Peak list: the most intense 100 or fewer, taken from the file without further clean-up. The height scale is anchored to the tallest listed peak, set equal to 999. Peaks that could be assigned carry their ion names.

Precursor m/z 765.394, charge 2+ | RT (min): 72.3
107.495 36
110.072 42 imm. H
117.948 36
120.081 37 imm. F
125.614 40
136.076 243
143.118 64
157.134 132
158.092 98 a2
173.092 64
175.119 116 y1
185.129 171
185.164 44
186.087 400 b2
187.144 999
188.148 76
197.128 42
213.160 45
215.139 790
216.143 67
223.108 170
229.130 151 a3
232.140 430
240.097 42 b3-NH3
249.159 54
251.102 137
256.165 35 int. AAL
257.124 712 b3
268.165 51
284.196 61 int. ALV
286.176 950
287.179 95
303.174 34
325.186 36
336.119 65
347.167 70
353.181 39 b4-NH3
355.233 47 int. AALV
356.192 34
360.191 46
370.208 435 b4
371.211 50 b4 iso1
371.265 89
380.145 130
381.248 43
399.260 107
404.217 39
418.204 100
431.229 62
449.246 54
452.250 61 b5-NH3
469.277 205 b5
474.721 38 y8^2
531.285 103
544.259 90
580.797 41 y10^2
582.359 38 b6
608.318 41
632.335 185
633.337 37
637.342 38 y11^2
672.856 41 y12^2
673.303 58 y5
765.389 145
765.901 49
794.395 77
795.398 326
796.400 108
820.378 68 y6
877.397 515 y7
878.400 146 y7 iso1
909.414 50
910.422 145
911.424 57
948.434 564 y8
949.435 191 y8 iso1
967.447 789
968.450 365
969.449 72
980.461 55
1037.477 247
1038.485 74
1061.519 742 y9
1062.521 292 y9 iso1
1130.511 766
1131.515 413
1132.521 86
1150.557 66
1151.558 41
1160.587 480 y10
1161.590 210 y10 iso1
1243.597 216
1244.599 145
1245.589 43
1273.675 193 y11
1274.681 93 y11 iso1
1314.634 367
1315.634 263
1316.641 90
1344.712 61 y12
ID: NAALVLAGFEHTMR
Chance of being right: 0.90
PTMs: none
Chemical formula: C67H108N20O19S
Observed mass: 1528.773 Da
Residues whose order the peaks leave open: N1-A2, E10-M13
Further peaks fit a co-eluting peptide: TIALYGDYTLADGR (2+, m/z 764.89): 215.139 = b2, 232.140 = y2, 286.176 = b3, 347.167 = y3, 399.260 = b4, 418.204 = y4, 531.285 = y5, 632.335 = y6, 795.398 = y7, 910.422 = y8, 967.447 = y9, 1130.511 = y10, 1243.597 = y11, 1314.634 = y12

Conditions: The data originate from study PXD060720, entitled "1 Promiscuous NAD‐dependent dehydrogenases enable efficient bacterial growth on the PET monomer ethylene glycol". This sample is of Paracoccus denitrificans SD1 origin. The sample: material: cells. Digested with trypsin. The measurements used Orbitrap Exploris 480 as the mass spectrometer and HCD for fragmentation.